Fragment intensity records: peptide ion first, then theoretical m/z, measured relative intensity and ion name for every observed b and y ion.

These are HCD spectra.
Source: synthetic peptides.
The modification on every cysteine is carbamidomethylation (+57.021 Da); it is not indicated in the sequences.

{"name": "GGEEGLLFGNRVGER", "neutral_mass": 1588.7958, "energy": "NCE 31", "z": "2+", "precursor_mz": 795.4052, "mass": [115.050,175.119,244.093,304.162,361.183,373.135,394.212,430.157,460.251,467.746,524.288,543.241,580.830,609.341,616.353,656.325,673.862,708.349,730.395,738.384,766.894,803.393,934.485,1047.569,1130.559,1229.627,1286.649,1415.691], "height": [3,57,12,2,10,6,3,8,15,6,8,17,4,100,2,11,72,2,4,8,8,6,8,6,8,5,3,30], "ann": ["b_2","y_1","b_3","y_2","y_3","b_4","y_7 2+","b_5","y_4","y_8 2+","y_9 2+","b_6","y_10 2+","y_11 2+","y_5","b_7","y_12 2+","b_14 2+","y_6","y_13 2+","y_14 2+","b_8","y_8","y_9","b_11","b_12","b_13","b_14"]}

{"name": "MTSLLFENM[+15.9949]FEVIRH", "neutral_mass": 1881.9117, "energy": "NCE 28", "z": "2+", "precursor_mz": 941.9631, "mass": [156.077,233.095,312.178,320.127,425.262,433.212,524.330,546.296,653.373,669.319,693.364,725.861,782.403,800.441,825.919,947.477,1061.520,1190.562,1337.631,1450.715], "height": [60,20,60,20,26,37,31,20,14,31,14,26,23,20,37,26,54,69,100,43], "ann": ["y_1","b_2","y_2","b_3","y_3","b_4","y_4","b_5","y_5","y_10 2+","b_6","y_11 2+","y_12 2+","y_6","y_13 2+","y_7","y_8","y_9","y_10","y_11"]}

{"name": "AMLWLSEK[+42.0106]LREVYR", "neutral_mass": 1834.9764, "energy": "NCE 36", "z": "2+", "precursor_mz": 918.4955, "mass": [175.119,203.085,316.169,338.182,437.251,502.248,503.296,566.293,611.333,615.332,760.915,817.457,835.478,882.977,1221.659,1270.698,1399.740,1498.809,1520.822,1633.906,1661.872], "height": [76,100,65,7,27,37,33,22,7,7,23,29,5,14,13,5,6,6,5,24,14], "ann": ["y_1","b_2","b_3","y_2","y_3","b_4","y_7 2+","y_4","y_9 2+","b_5","y_11 2+","y_12 2+","y_6","y_13 2+","y_9","b_10","b_11","b_12","y_11","y_12","b_13"]}

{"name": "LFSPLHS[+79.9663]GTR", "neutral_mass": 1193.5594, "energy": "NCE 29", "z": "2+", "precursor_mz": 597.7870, "mass": [175.119,261.160,319.126,333.188,348.192,375.668,424.195,467.711,500.186,541.245,637.245,750.329,847.382,934.414], "height": [17,60,11,20,20,7,90,100,9,25,12,9,39,42], "ann": ["y_1","b_2","y_5 2+","y_3","b_3","y_6 2+","y_7 2+","y_8 2+","y_4","y_9 2+","y_5","y_6","y_7","y_8"]}

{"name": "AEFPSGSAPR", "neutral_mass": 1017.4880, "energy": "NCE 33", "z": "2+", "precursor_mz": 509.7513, "mass": [175.119,201.087,272.172,336.177,343.209,348.155,409.711,430.241,487.262,574.294,671.347,818.416], "height": [1,51,3,87,2,4,25,3,16,38,100,15], "ann": ["y_1","b_2","y_2","y_7 2+","y_3","b_3","y_8 2+","y_4","y_5","y_6","y_7","y_8"]}

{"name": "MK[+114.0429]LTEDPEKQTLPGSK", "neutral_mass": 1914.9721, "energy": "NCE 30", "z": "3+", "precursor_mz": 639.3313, "mass": [147.113,234.145,291.166,374.186,388.219,429.756,487.270,494.277,501.303,542.803,588.317,600.317,602.351,657.822,664.838,708.345,715.362,717.360,730.409,764.887,771.904,813.414,832.387,858.504,892.973,987.547,1058.482,1084.600,1199.627,1328.669], "height": [7,8,5,21,73,9,16,3,8,100,4,13,14,2,7,4,40,4,20,4,100,1,28,14,19,4,5,10,2,2], "ann": ["y_1","y_2","y_3","b_2","y_4","y_8 2+","b_3","y_9 2+","y_5","y_10 2+","b_4","y_11 2+","y_6","b_10 2+","y_12 2+","b_11 2+","y_13 2+","b_5","y_7","b_12 2+","y_14 2+","b_13 2+","b_6","y_8","y_15 2+","y_9","b_8","y_10","y_11","y_12"]}

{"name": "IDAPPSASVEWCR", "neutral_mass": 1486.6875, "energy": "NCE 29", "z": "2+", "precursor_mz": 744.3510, "mass": [175.119,229.118,300.155,397.208,521.229,546.251,594.777,630.296,650.271,749.340,836.372,907.409,994.441,1091.494,1188.547,1259.584,1374.611], "height": [2,8,4,1,3,13,100,3,3,3,8,4,7,34,9,2,2], "ann": ["y_1","b_2","b_3","b_4","y_3","y_9 2+","y_10 2+","y_11 2+","y_4","y_5","y_6","y_7","y_8","y_9","y_10","y_11","y_12"]}